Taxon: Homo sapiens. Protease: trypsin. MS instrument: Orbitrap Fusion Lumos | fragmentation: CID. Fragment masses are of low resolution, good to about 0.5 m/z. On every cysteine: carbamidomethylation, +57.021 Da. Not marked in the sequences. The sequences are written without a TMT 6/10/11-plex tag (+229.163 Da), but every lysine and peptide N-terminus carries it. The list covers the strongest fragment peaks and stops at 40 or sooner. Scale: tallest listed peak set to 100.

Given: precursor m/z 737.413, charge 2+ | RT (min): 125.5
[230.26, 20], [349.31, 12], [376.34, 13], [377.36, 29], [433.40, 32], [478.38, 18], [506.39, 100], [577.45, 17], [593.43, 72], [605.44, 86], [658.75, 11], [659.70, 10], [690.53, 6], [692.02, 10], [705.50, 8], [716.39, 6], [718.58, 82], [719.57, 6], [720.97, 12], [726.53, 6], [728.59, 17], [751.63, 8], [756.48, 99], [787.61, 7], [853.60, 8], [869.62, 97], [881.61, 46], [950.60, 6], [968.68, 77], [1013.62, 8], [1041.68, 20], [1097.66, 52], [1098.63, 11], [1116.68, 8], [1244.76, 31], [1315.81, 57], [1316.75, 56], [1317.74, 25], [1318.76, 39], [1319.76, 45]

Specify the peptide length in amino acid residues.
Residue count: 8.

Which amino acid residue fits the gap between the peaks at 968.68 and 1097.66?
Observed difference: 128.98. Matching residue: glutamate (E). Residue mass: 129.04.

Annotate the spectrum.
b2 506.39, y4 756.48, y5 869.62, b3 605.44, b4 718.58, y6 968.68, y3 593.43, y7 1097.66, b5 881.61, y2 433.40, b1 377.36, b6 1041.68, a2 478.38, a3 577.45, p-H2O++ 728.59, y1 376.34, a1 349.31, a6 1013.62, a5 853.60, a4 690.53, b4 13C 719.57, y6-H2O 950.60

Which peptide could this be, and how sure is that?
FEVLYCGK [99%]

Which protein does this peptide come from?
TBC1 domain family member 4 (TBC1D4, O60343), residues 202 to 209.

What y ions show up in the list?
y1, y2, y3, y4, y5, y6 and y7.